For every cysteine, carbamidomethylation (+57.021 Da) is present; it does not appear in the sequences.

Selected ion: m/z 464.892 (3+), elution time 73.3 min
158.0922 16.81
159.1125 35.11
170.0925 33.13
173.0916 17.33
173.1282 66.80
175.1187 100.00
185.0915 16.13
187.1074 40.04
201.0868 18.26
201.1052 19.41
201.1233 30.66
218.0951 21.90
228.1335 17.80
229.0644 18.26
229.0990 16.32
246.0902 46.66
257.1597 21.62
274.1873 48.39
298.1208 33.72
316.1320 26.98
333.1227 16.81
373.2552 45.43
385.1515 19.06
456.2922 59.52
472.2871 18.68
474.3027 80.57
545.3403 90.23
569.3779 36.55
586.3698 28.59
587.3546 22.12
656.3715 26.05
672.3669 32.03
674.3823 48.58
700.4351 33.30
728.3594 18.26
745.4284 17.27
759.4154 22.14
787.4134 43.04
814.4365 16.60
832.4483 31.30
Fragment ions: {"y1 +R": 175.12, "y2 +V": 274.19, "y3 +V": 373.26, "y4 +T": 474.30, "y5 +A": 545.34, "y6 +E": 674.38, "y8 +SA": 832.45, "b2 +NM": 246.09, "b3 +S": 333.12, "y1-17": 158.09, "y2-17": 257.16, "y4-18": 456.29, "y6-18": 656.37, "y8-18": 814.44, "b2-17": 229.06, "a2": 218.10, "internal-AT": 173.09, "internal-TV-28": 173.13, "internal-SP": 185.09, "internal-AE": 201.09, "internal-PM-28": 201.11, "internal-TV": 201.12, "internal-PM": 229.10, "internal-MSP-18": 298.12, "internal-MSP": 316.13}
Candidate sequences:
  NMSPMSAEATVVR (0.99)
Modifications: none
Chemical formula: C56H97N17O20S2
Theoretical neutral mass: 1391.6537 Da
Share of listed intensity explained: 69%
Bonds covered: 9 of 12
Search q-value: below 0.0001

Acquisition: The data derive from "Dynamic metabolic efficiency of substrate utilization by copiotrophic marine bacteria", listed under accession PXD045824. Species listed for the study: Alteromonas macleodii and Ruegeria pomeroyi DSS-3. Experimental condition: strain: DSS-3; material: cells; medium: acetate. Proteolysis: trypsin. Mass spectrometer used: Orbitrap Fusion.